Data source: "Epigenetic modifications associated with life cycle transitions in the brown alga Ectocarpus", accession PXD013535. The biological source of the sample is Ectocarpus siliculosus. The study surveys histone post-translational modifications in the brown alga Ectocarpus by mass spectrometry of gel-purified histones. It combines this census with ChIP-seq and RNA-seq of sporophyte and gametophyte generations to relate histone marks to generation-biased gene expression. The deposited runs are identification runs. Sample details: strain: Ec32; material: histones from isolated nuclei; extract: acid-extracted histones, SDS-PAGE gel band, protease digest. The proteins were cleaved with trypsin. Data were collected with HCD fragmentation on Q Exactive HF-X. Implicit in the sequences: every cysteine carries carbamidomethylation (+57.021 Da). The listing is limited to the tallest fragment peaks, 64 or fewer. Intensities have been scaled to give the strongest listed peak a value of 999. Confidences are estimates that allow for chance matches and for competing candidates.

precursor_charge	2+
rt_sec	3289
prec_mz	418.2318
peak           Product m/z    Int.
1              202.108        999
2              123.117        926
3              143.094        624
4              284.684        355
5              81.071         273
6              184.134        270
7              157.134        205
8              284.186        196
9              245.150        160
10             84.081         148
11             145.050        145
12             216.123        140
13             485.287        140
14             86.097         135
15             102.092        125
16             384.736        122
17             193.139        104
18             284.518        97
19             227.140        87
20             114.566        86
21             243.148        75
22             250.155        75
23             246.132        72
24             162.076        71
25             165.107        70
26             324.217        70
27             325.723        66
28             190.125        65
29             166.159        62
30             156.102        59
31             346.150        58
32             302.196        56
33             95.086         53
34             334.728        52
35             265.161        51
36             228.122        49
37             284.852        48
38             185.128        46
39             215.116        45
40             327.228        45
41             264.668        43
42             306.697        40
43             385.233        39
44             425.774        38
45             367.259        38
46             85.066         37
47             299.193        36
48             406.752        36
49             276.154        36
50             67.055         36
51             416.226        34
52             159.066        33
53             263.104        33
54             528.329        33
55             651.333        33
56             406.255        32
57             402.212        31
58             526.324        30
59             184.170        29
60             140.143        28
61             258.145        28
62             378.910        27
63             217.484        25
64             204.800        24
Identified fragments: 276.154 is y2 +EK, 651.333 is y5 +DFL, 185.128 is b2 +AL, 258.145 is y2-18, 157.134 is a2, 84.081 is Imm-K-17, 86.097 is Imm-L/I
First choice: ALDFLEK
How sure: favoured